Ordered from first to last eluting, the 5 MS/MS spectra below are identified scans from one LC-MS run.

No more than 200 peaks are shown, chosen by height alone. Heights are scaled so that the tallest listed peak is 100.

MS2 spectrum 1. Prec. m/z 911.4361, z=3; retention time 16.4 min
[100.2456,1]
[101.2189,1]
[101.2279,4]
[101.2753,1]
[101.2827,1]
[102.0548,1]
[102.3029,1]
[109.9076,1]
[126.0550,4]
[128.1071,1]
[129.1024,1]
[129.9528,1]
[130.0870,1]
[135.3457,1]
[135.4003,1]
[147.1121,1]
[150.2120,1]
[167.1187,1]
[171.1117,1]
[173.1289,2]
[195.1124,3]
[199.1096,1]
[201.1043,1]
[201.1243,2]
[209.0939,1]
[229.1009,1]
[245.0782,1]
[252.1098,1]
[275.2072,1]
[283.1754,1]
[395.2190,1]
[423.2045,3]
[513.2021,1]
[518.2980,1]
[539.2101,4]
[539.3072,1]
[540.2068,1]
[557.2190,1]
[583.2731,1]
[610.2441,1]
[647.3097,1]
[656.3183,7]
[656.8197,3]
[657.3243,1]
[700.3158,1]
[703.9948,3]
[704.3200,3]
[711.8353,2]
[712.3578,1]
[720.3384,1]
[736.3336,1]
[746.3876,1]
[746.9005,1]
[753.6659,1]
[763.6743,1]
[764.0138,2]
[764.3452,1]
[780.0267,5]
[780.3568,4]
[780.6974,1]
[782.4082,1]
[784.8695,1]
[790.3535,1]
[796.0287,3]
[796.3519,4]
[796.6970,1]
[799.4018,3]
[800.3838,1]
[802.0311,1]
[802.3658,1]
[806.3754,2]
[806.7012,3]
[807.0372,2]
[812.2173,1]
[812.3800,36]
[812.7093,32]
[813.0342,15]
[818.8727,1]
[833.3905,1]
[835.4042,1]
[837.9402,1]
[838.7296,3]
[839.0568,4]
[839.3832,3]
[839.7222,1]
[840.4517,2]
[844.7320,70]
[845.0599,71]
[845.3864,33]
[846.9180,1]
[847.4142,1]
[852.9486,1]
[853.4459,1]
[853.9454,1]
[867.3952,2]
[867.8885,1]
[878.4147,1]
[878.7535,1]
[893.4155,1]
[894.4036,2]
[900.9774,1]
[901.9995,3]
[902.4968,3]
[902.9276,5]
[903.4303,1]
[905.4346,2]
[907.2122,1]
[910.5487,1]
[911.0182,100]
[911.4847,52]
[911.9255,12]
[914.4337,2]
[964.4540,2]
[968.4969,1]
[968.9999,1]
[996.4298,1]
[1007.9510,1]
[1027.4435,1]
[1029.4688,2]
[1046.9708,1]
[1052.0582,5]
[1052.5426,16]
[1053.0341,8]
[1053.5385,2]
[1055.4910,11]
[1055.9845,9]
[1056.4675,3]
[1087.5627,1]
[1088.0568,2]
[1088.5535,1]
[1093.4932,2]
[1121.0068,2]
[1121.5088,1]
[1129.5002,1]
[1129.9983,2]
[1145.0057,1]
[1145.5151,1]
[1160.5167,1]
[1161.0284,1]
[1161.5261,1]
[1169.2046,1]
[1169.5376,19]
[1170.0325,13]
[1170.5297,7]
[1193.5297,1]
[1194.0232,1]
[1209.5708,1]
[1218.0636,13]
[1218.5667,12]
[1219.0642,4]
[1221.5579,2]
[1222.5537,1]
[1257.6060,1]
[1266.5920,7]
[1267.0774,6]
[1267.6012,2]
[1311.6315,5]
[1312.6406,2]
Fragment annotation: 147.1121 [y1], 275.2072 [y2], 518.2980 [y4], 799.4018 [y7], 914.4337 [y8], 1029.4688 [y9], 1311.6315 [y12], 656.3183 [y12²⁺], 784.8695 [y14²⁺], 1055.4910 [y19²⁺], 1121.0068 [y20²⁺], 1169.5376 [y21²⁺], 1218.0636 [y22²⁺], 812.3800 [y22³⁺], 1266.5920 [y23²⁺], 844.7320 [y23³⁺], 878.4147 [y24³⁺], 201.1243 [b2], 129.1024 [y1-H2O], 130.0870 [y1-NH3], 647.3097 [y12-H2O²⁺], 711.8353 [y13-NH3²⁺], 1046.9708 [y19-NH3²⁺], 173.1289 [a2], 905.4346 [p-H2O³⁺], 283.1754 [internal PGK], 423.2045 [internal PPPM], 102.0548 [E immonium], 656.8197 [y12²⁺+i], 657.3243 [y12²⁺+2i], 812.7093 [y22³⁺+i], 845.0599 [y23³⁺+i], 878.7535 [y24³⁺+i], 1055.9845 [y19²⁺+i], 1121.5088 [y20²⁺+i], 1170.0325 [y21²⁺+i], 1170.5297 [y21²⁺+2i], 1218.5667 [y22²⁺+i], 1219.0642 [y22²⁺+2i], 1312.6406 [y12+i]
Peptide candidates:
- VTPPPMPSEVEEQPGKDDSGHNEKK 99%
PTMs: none | Monoisotopic mass: 2731.2759 Da | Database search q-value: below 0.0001 | Protein match: ATP-dependent zinc metalloprotease FtsH (ftsH, B2UMY1) | Location: 745-769 | Precursor neutral mass: 2731.286 Da

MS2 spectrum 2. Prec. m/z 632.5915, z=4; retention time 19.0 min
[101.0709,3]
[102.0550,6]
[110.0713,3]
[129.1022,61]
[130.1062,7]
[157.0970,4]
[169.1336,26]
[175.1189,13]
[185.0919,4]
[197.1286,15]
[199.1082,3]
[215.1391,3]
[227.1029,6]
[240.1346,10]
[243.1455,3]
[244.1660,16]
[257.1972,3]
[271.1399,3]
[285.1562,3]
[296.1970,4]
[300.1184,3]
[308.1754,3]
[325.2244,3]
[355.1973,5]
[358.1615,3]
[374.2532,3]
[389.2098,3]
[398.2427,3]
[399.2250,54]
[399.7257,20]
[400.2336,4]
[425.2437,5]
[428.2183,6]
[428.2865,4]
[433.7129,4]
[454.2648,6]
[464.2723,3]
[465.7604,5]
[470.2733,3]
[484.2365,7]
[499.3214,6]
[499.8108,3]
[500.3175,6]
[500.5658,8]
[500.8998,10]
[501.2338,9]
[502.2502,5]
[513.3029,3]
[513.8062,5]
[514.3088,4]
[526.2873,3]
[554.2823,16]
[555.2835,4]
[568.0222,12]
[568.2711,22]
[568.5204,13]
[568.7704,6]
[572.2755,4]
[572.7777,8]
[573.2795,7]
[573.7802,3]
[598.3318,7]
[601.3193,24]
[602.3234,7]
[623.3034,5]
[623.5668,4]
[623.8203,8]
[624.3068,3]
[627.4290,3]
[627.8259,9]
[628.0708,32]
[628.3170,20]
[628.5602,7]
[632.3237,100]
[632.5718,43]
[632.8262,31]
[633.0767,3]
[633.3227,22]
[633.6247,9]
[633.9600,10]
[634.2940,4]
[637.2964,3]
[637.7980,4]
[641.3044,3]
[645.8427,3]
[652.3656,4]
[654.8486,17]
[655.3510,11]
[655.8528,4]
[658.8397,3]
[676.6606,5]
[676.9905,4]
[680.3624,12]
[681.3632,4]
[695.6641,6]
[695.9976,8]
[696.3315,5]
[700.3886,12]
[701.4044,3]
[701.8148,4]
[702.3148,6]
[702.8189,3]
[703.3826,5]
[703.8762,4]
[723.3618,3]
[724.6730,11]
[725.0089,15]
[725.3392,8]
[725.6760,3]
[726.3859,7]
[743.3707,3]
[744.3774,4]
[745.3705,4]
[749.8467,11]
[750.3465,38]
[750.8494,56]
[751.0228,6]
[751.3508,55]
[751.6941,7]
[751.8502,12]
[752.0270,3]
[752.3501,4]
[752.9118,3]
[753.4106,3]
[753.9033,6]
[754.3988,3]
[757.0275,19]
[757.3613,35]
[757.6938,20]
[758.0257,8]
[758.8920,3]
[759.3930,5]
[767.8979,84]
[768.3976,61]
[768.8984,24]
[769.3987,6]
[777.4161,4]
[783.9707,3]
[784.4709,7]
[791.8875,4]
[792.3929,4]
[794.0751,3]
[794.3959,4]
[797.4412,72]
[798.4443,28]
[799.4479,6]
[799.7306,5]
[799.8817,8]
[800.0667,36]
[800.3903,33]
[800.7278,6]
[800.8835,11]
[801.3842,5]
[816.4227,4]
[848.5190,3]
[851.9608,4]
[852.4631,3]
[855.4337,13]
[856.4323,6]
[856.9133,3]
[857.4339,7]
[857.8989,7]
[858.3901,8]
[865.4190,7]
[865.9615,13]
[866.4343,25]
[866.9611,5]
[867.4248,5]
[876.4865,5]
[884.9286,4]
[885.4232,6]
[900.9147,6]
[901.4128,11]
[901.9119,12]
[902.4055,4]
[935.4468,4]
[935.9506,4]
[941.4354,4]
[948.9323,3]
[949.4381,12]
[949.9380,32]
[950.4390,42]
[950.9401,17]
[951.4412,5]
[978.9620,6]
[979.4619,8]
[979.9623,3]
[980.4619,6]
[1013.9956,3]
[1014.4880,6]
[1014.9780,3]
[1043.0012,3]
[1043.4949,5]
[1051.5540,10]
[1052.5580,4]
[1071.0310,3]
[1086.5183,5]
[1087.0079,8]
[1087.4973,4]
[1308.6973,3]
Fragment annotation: 244.1660 [y2], 502.2502 [y4], 601.3193 [y5], 700.3886 [y6], 797.4412 [y7], 399.2250 [y7²⁺], 271.1399 [b4], 470.2733 [b6], 598.3318 [b7], 726.3859 [b8], 855.4337 [b9], 428.2183 [b9²⁺], 1051.5540 [b11], 1308.6973 [b13], 654.8486 [b13²⁺], 703.3826 [b14²⁺], 767.8979 [b15²⁺], 816.4227 [b16²⁺], 865.9615 [b17²⁺], 129.1022 [y1-H2O], 355.1973 [y3-H2O], 484.2365 [y4-H2O], 645.8427 [b13-H2O²⁺], 758.8920 [b15-H2O²⁺], 243.1455 [a4], 296.1970 [internal VPV], 325.2244 [internal PVK], 358.1615 [internal VEE], 454.2648 [internal EPVK], 554.2823 [internal PVVEE], 680.3624 [internal PVKEPE], 101.0709 [Q immonium], 102.0550 [E immonium], 130.1062 [y1-H2O+i], 399.7257 [y7²⁺+i], 555.2835 [internal PVVEE+i], 602.3234 [y5+i], 655.3510 [b13²⁺+i], 655.8528 [b13²⁺+2i], 681.3632 [internal PVKEPE+i], 759.3930 [b15-H2O²⁺+i], 768.3976 [b15²⁺+i], 768.8984 [b15²⁺+2i], 769.3987 [b15²⁺+3i], 798.4443 [y7+i], 799.4479 [y7+2i], 856.4323 [b9+i], 1052.5580 [b11+i]
Peptide candidates:
- GGGVKAQQEPVKEPEPVPVVEEPK 99%
PTMs: none | Monoisotopic mass: 2526.3330 Da | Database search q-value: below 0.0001 | Protein match: Translation initiation factor IF-2 (infB, B2UQQ3) | Location: 155-178 | Precursor neutral mass: 2526.337 Da

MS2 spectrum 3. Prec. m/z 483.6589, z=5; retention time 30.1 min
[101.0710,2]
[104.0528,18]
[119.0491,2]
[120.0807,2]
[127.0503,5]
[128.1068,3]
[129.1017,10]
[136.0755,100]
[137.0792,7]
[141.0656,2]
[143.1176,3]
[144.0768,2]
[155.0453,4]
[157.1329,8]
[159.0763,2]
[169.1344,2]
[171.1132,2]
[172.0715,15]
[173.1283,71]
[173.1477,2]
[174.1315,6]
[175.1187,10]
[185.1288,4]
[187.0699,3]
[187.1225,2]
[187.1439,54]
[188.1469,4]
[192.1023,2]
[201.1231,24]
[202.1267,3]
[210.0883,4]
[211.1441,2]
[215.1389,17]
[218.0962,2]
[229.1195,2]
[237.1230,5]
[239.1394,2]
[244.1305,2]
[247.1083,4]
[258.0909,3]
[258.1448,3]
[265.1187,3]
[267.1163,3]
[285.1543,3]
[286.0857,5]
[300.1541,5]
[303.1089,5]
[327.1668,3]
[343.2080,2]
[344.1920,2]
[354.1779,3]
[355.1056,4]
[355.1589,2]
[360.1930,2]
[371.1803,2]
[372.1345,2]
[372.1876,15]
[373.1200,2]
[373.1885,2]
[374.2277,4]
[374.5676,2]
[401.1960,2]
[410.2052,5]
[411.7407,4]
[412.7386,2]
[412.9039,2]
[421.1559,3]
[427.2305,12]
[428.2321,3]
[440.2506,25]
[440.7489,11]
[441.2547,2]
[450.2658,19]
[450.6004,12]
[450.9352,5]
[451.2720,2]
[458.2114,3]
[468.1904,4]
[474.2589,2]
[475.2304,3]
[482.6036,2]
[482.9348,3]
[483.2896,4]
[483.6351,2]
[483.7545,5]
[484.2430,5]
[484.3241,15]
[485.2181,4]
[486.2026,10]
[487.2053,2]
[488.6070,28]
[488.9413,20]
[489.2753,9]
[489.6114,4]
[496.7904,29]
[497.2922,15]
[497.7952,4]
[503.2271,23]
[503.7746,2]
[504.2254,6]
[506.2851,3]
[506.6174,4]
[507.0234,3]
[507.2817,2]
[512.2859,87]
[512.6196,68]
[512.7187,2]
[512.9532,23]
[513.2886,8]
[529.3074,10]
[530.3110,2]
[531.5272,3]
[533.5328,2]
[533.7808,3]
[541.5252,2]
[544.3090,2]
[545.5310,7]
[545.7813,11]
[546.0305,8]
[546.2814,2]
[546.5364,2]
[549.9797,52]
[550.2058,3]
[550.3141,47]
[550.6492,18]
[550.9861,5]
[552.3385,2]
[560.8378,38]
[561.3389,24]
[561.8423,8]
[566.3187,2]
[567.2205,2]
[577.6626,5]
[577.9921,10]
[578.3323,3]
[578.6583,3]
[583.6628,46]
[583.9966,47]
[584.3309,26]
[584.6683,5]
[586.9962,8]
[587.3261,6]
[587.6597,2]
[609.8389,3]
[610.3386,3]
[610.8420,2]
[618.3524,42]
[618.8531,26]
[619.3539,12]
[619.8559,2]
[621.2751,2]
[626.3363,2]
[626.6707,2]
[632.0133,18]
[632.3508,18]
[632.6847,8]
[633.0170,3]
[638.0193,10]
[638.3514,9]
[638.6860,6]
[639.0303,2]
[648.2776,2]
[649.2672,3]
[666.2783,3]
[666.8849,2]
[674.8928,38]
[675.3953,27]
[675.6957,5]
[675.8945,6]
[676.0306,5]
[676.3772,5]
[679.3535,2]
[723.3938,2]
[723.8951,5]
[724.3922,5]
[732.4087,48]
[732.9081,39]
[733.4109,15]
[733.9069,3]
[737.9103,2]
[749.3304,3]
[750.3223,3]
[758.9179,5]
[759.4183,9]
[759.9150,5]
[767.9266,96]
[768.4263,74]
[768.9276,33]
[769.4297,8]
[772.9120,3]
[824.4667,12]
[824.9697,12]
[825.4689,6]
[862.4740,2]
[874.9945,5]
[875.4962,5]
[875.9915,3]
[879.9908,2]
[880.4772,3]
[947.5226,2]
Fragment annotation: 175.1187 [y1], 529.3074 [y5], 343.2080 [y6²⁺], 411.7407 [y7²⁺], 440.2506 [y8²⁺], 496.7904 [y9²⁺], 560.8378 [y10²⁺], 374.2277 [y10³⁺], 618.3524 [y11²⁺], 674.8928 [y12²⁺], 450.2658 [y12³⁺], 732.4087 [y13²⁺], 488.6070 [y13³⁺], 767.9266 [y14²⁺], 512.2859 [y14³⁺], 824.4667 [y15²⁺], 549.9797 [y15³⁺], 874.9945 [y16²⁺], 583.6628 [y16³⁺], 638.0193 [y17³⁺], 201.1231 [b2], 258.1448 [b3], 372.1876 [b4], 503.2271 [b5], 609.8389 [y11-NH3²⁺], 723.8951 [y13-NH3²⁺], 758.9179 [y14-H2O²⁺], 759.4183 [y14-NH3²⁺], 947.5226 [y17-H2O²⁺], 354.1779 [b4-H2O], 355.1589 [b4-NH3], 486.2026 [b5-NH3], 648.2776 [b6-H2O], 649.2672 [b6-NH3], 749.3304 [b7-H2O], 173.1283 [a2], 344.1920 [a4], 475.2304 [a5], 141.0656 [internal SA-H2O], 143.1176 [internal LG-CO], 144.0768 [internal GN-CO], 157.1329 [internal LA-CO], 159.0763 [internal SA], 171.1132 [internal LG], 172.0715 [internal GN], 185.1288 [internal LA], 187.0699 [internal AD], 187.1439 [internal TL-CO], 215.1389 [internal TL], 229.1195 [internal DL], 237.1230 [internal YT-CO], 244.1305 [internal DK], 247.1083 [internal YT-H2O], 265.1187 [internal YT], 285.1543 [internal LGN], 300.1541 [internal LAD], 104.0528 [M immonium], 136.0755 [Y immonium], 137.0792 [Y immonium+i], 174.1315 [a2+i], 188.1469 [internal TL-CO+i], 202.1267 [b2+i], 373.1885 [b4+i], 440.7489 [y8²⁺+i], 441.2547 [y8²⁺+2i], 450.6004 [y12³⁺+i], 450.9352 [y12³⁺+2i], 451.2720 [y12³⁺+3i], 487.2053 [b5-NH3+i], 488.9413 [y13³⁺+i], 489.2753 [y13³⁺+2i], 489.6114 [y13³⁺+3i], 497.2922 [y9²⁺+i], 497.7952 [y9²⁺+2i], 512.6196 [y14³⁺+i], 512.9532 [y14³⁺+2i], 513.2886 [y14³⁺+3i], 530.3110 [y5+i], 550.3141 [y15³⁺+i], 550.6492 [y15³⁺+2i], 550.9861 [y15³⁺+3i], 561.3389 [y10²⁺+i], 561.8423 [y10²⁺+2i], 583.9966 [y16³⁺+i], 584.3309 [y16³⁺+2i], 584.6683 [y16³⁺+3i], 610.3386 [y11-NH3²⁺+i], 610.8420 [y11-NH3²⁺+2i], 618.8531 [y11²⁺+i], 619.3539 [y11²⁺+2i], 619.8559 [y11²⁺+3i], 638.3514 [y17³⁺+i], 638.6860 [y17³⁺+2i], 675.3953 [y12²⁺+i], 675.8945 [y12²⁺+2i], 724.3922 [y13-NH3²⁺+i], 732.9081 [y13²⁺+i], 733.4109 [y13²⁺+2i], 733.9069 [y13²⁺+3i], 759.9150 [y14-NH3²⁺+i], 768.4263 [y14²⁺+i], 768.9276 [y14²⁺+2i], 769.4297 [y14²⁺+3i], 824.9697 [y15²⁺+i], 825.4689 [y15²⁺+2i], 875.4962 [y16²⁺+i], 875.9915 [y16²⁺+2i]
Peptide candidates:
- SLGNMYTLADLDKLGHRPSAVR 99%
PTMs: none | Monoisotopic mass: 2413.2536 Da | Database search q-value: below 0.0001 | Protein match: Cysteine--tRNA ligase (cysS, B2UQX2) | Location: 277-298 | Precursor neutral mass: 2413.258 Da

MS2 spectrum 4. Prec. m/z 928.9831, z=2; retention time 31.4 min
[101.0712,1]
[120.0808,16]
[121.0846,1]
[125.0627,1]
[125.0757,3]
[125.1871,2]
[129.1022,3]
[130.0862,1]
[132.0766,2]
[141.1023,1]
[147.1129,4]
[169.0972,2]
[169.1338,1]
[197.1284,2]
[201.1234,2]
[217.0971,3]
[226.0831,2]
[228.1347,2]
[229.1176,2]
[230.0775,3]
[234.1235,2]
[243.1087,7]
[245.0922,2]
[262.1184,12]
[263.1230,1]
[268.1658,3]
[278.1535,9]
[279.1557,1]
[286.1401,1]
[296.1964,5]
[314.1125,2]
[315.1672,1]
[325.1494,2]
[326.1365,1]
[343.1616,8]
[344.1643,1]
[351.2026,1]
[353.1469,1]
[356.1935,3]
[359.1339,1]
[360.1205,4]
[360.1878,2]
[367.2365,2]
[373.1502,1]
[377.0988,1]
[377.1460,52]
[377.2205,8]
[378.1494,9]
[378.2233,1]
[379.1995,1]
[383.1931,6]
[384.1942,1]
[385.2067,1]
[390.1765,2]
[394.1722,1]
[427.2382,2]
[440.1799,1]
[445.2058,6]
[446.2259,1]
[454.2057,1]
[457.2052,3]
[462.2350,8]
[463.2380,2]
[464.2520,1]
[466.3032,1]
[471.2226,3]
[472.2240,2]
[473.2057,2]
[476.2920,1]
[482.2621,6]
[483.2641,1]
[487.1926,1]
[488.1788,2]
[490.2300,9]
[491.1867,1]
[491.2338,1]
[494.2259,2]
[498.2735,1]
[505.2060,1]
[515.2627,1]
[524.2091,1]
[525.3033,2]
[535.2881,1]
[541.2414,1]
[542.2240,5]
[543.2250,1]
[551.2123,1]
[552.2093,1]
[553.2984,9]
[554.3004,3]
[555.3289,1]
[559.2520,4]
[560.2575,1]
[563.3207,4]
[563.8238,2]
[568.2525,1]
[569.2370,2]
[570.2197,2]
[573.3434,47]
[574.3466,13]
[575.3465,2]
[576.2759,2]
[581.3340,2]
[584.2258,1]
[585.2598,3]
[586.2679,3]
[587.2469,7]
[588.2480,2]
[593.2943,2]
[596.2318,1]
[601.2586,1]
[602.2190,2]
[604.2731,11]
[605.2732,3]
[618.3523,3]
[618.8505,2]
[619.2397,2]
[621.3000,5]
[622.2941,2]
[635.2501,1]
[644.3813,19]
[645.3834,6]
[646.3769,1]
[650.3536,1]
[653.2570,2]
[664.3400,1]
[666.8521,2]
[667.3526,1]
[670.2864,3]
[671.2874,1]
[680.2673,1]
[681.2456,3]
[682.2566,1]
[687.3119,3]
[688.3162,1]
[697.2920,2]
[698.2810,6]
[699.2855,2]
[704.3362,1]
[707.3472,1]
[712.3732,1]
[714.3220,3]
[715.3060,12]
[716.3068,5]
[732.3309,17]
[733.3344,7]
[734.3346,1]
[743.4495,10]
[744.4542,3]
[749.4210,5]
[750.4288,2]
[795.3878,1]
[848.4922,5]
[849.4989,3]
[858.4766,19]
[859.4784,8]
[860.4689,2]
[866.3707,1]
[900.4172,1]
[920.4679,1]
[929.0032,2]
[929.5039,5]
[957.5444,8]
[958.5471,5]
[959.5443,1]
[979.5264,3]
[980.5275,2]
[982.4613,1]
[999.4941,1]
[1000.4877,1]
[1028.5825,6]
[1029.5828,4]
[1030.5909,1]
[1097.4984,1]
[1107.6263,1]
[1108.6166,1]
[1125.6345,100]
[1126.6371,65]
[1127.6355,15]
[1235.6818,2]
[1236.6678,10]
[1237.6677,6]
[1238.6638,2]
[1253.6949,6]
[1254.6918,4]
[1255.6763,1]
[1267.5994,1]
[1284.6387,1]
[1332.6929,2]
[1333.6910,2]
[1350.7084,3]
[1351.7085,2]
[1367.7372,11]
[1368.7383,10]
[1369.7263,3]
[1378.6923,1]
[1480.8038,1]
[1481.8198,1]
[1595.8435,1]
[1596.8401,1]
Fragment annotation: 147.1129 [y1], 278.1535 [y2], 377.2205 [y3], 476.2920 [y4], 573.3434 [y5], 644.3813 [y6], 743.4495 [y7], 858.4766 [y8], 957.5444 [y9], 1028.5825 [y10], 1125.6345 [y11], 563.3207 [y11²⁺], 1253.6949 [y12], 1367.7372 [y13], 1595.8435 [y15], 262.1184 [b2], 377.1460 [b3], 490.2300 [b4], 604.2731 [b5], 732.3309 [b6], 900.4172 [b8], 999.4941 [b9], 129.1022 [y1-H2O], 130.0862 [y1-NH3], 1107.6263 [y11-H2O], 1235.6818 [y12-H2O], 1236.6678 [y12-NH3], 1350.7084 [y13-NH3], 245.0922 [b2-NH3], 359.1339 [b3-H2O], 360.1205 [b3-NH3], 473.2057 [b4-NH3], 586.2679 [b5-H2O], 587.2469 [b5-NH3], 714.3220 [b6-H2O], 715.3060 [b6-NH3], 982.4613 [b9-NH3], 1097.4984 [b10-NH3], 1267.5994 [b12-NH3], 234.1235 [a2], 462.2350 [a4], 576.2759 [a5], 704.3362 [a6], 920.4679 [p-NH3²⁺], 141.1023 [internal PA-CO], 169.0972 [internal PA], 169.1338 [internal PV-CO], 197.1284 [internal PV], 201.1234 [internal DL-CO], 228.1347 [internal LN], 229.1176 [internal DL], 230.0775 [internal ND], 243.1087 [internal NQ], 268.1658 [internal PAV], 286.1401 [internal AVD], 296.1964 [internal PVV], 343.1616 [internal NDL], 356.1935 [internal LNQ], 367.2365 [internal VAPV], 383.1931 [internal PAVD], 385.2067 [internal AVDV], 427.2382 [internal PVVM], 457.2052 [internal NDLN], 471.2226 [internal DLNQ], 482.2621 [internal PAVDV], 553.2984 [internal PAVDVA], 101.0712 [Q immonium], 120.0808 [F immonium], 121.0846 [F immonium+i], 263.1230 [b2+i], 279.1557 [y2+i], 344.1643 [internal NDL+i], 378.1494 [b3+i], 378.2233 [y3+i], 384.1942 [internal PAVD+i], 463.2380 [a4+i], 472.2240 [internal DLNQ+i], 483.2641 [internal PAVDV+i], 491.2338 [b4+i], 554.3004 [internal PAVDVA+i], 563.8238 [y11²⁺+i], 574.3466 [y5+i], 575.3465 [y5+2i], 588.2480 [b5-NH3+i], 605.2732 [b5+i], 645.3834 [y6+i], 716.3068 [b6-NH3+i], 733.3344 [b6+i], 734.3346 [b6+2i], 744.4542 [y7+i], 859.4784 [y8+i], 958.5471 [y9+i], 959.5443 [y9+2i], 1029.5828 [y10+i], 1030.5909 [y10+2i], 1126.6371 [y11+i], 1127.6355 [y11+2i], 1237.6677 [y12-NH3+i], 1238.6638 [y12-NH3+2i], 1254.6918 [y12+i], 1351.7085 [y13-NH3+i], 1368.7383 [y13+i], 1596.8401 [y15+i]
Peptide candidates:
- FNDLNQPAVDVAPVVMK 99%
PTMs: none | Monoisotopic mass: 1855.9502 Da | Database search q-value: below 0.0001 | Protein match: Uncharacterized protein (Amuc_0751, B2UQ52) | Location: 53-69 | Precursor neutral mass: 1855.952 Da

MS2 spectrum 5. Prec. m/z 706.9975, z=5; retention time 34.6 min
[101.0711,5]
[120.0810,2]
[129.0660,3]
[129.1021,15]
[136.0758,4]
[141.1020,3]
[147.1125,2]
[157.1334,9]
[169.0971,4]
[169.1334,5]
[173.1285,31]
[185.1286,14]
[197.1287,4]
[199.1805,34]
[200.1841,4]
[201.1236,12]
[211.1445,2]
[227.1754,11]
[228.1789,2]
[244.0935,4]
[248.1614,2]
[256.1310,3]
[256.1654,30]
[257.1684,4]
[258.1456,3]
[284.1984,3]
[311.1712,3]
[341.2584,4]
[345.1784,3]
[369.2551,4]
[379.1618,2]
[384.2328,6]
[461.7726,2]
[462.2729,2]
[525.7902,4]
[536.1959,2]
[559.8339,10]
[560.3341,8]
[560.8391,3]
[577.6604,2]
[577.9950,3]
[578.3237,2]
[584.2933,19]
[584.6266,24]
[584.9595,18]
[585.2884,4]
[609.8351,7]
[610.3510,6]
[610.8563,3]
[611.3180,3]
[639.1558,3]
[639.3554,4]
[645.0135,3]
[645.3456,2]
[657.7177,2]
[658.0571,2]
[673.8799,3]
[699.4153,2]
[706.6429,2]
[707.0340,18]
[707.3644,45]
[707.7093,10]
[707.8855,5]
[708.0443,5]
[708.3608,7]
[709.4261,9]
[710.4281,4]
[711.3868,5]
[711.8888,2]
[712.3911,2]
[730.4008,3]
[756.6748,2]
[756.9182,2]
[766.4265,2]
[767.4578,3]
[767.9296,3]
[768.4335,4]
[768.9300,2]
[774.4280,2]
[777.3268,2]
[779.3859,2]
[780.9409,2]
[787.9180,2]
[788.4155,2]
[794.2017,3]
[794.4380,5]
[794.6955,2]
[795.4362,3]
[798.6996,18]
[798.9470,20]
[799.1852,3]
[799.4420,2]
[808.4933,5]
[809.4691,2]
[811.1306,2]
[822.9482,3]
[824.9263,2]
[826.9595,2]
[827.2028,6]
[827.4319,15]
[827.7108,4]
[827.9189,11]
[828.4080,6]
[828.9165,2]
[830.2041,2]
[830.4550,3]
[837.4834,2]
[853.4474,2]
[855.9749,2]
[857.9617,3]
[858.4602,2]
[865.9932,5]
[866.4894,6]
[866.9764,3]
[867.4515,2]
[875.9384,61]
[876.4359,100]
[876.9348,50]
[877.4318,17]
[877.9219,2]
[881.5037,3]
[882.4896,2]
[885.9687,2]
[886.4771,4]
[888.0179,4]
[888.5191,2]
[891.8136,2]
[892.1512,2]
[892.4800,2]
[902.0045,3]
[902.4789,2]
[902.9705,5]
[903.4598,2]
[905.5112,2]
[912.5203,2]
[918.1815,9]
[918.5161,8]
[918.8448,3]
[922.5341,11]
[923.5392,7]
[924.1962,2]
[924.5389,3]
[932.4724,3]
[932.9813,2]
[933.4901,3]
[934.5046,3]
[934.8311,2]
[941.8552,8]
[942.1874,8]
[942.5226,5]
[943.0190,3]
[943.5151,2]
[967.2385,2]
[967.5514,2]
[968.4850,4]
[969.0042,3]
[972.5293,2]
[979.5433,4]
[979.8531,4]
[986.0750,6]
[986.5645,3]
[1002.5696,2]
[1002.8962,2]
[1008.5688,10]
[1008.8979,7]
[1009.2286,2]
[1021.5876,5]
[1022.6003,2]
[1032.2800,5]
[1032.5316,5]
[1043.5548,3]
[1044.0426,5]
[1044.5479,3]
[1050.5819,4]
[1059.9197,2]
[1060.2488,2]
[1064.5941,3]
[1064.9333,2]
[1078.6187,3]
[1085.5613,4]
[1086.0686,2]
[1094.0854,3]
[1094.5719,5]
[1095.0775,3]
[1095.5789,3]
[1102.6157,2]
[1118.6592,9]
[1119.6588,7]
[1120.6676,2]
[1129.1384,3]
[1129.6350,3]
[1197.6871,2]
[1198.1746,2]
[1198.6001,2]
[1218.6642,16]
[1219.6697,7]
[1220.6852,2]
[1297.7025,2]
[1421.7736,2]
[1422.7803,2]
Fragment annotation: 147.1125 [y1], 248.1614 [y2], 709.4261 [y6], 808.4933 [y7], 922.5341 [y8], 461.7726 [y8²⁺], 1118.6592 [y10], 559.8339 [y10²⁺], 610.3510 [y11²⁺], 1421.7736 [y13], 711.3868 [y13²⁺], 767.9296 [y14²⁺], 865.9932 [y16²⁺], 577.6604 [y16³⁺], 227.1754 [b2], 284.1984 [b3], 129.1021 [y1-H2O], 905.5112 [y8-NH3], 1085.5613 [b10-NH3], 1198.6001 [b11-H2O], 199.1805 [a2], 101.0711 [Q immonium], 120.0810 [F immonium], 136.0758 [Y immonium], 200.1841 [a2+i], 228.1789 [b2+i], 462.2729 [y8²⁺+i], 560.3341 [y10²⁺+i], 560.8391 [y10²⁺+2i], 577.9950 [y16³⁺+i], 610.8563 [y11²⁺+i], 710.4281 [y6+i], 711.8888 [y13²⁺+i], 712.3911 [y13²⁺+2i], 768.4335 [y14²⁺+i], 768.9300 [y14²⁺+2i], 866.4894 [y16²⁺+i], 923.5392 [y8+i], 924.5389 [y8+2i], 1119.6588 [y10+i], 1120.6676 [y10+2i], 1422.7803 [y13+i]
Peptide candidates:
- LLGADYEQLVNSKGKIAPVISDTPVNVSFKVTK 90%
PTMs: none | Monoisotopic mass: 3529.9396 Da | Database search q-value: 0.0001 | Protein match: Beta-hexosaminidase Amuc_2136 (Amuc_2136, B2UPR7) | Location: 53-85 | Precursor neutral mass: 3529.951 Da
Probably co-isolated: TVGSPASLAGTSLHTGQPVTLTLKPAPADFGIKFR [z=5] - 201.1236 [b2], 258.1456 [b3], 345.1784 [b4], 767.4578 [y6], 882.4896 [y7], 1050.5819 [y9], 1218.6642 [y11]

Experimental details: Sample source (organism): Akkermansia muciniphila ATCC BAA-835. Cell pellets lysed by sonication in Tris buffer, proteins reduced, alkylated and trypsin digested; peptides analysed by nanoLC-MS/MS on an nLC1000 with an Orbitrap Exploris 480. The sample: strain: MucT (ATCC BAA-835); material: cells; medium: basal medium; treatment: vehicle control; time: 12 h. Digestion of the proteins employed trypsin. The measurements used Orbitrap Exploris 480 as the mass spectrometer and HCD for fragmentation.